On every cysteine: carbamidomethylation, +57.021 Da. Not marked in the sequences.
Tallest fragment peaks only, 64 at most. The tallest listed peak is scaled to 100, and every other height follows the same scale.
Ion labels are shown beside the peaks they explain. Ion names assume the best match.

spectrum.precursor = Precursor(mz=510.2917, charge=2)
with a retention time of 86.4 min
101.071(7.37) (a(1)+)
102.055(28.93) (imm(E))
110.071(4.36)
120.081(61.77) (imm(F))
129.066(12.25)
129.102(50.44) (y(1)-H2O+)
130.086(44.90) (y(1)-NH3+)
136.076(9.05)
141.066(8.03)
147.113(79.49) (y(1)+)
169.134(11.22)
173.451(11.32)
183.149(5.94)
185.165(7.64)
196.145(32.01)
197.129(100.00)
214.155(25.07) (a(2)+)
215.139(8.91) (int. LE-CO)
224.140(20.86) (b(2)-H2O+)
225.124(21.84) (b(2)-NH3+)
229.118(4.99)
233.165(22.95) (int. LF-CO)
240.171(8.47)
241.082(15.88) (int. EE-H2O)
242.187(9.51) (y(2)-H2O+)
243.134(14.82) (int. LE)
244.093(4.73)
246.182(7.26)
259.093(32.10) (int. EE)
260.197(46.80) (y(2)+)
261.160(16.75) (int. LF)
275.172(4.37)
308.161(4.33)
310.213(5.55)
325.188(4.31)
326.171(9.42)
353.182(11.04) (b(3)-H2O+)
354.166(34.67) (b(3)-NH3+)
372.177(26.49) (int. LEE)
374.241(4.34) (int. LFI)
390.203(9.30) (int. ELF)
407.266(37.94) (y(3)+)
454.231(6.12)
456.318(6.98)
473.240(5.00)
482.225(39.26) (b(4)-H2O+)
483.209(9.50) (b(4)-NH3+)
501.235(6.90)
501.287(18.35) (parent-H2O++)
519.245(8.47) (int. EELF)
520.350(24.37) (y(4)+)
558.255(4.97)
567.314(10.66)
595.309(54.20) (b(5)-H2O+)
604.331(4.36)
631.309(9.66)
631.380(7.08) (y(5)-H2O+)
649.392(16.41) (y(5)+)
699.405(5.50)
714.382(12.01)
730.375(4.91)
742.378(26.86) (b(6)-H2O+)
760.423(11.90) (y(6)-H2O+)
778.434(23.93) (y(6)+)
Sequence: QLEELFIK [very high, 99%]
Formula: C48H78N10O14
Intensity explained: 72%
Protein: Aspartate--tRNA ligase (aspS, Q8RGJ4)
Protein positions: 580-587

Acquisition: Source organism: Fusobacterium nucleatum subsp. nucleatum ATCC 23726. Sample details: strain: ATCC 23726; material: cells; genome: NZ_CP028109.1. Digestion was done with trypsin. The fragmentation method was HCD, and the measurements were made on Orbitrap Fusion.